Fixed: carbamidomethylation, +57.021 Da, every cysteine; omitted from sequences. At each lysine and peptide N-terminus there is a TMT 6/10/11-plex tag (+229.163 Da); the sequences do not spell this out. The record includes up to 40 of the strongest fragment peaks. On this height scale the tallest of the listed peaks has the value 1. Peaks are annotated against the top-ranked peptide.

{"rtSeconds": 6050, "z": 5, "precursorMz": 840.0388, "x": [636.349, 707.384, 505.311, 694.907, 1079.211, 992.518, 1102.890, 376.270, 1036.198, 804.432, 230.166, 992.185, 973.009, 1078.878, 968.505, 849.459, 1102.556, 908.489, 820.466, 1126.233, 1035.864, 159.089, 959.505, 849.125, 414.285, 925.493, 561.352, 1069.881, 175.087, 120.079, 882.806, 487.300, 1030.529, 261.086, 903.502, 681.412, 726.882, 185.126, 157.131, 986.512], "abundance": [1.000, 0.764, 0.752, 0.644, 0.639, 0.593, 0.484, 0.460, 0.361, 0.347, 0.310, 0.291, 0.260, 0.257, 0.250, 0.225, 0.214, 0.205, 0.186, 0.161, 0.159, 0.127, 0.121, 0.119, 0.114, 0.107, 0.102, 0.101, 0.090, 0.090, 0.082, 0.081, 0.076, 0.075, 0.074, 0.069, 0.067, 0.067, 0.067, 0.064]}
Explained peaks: 120.08 = immonium F; 157.13 = AL-28 internal; 159.09 = immonium W; 185.13 = AL internal; 230.17 = cleaved tag; 261.09 = ME internal; 376.27 = y1; 414.29 = b2; 487.30 = y2-18; 505.31 = y2; 561.35 = b3; 636.35 = y3; 694.91 = b8^2+; 707.38 = y4; 804.43 = b5; 820.47 = y5; 849.13 = b16^3+; 849.46 = b16^3+ isotope; 882.81 = b17^3+; 903.50 = b6; 908.49 = b12^2+; 925.49 = b18^3+; 968.51 = b19^3+; 973.01 = b13^2+; 992.19 = b20^3+; 992.52 = b20^3+ isotope; 1035.86 = b21^3+; 1036.20 = b21^3+ isotope; 1078.88 = b22^3+; 1079.21 = b22^3+ isotope; 1102.56 = b23^3+; 1102.89 = b23^3+ isotope; 1126.23 = b24^3+
Candidate: ALFQDVQKPSQDEWGKTQEAMEAALAMEK (99%)
Chemical formula: C174[13C]16H303N41[15N]4O56S2
Calculated monoisotopic mass: 4195.2105 Da
Intensity explained: 94%
Cleavages seen: 20 of 28
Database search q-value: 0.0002
Order not shown by the fragments: A1-L2, Q4-D5, Q7-K8, P9-D12, W14-K16

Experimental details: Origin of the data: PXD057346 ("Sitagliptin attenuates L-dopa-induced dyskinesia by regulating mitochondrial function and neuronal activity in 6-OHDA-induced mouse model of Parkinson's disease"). Species of origin: Mus musculus. Sample conditions: run type: fraction series; material: striatum; mixed conditions: vehicle + L-dopa and sitagliptin + L-dopa; fraction: fraction 09. Digestion: trypsin. The peptide ions were fragmented by HCD; the mass spectrometer was Orbitrap Exploris 240.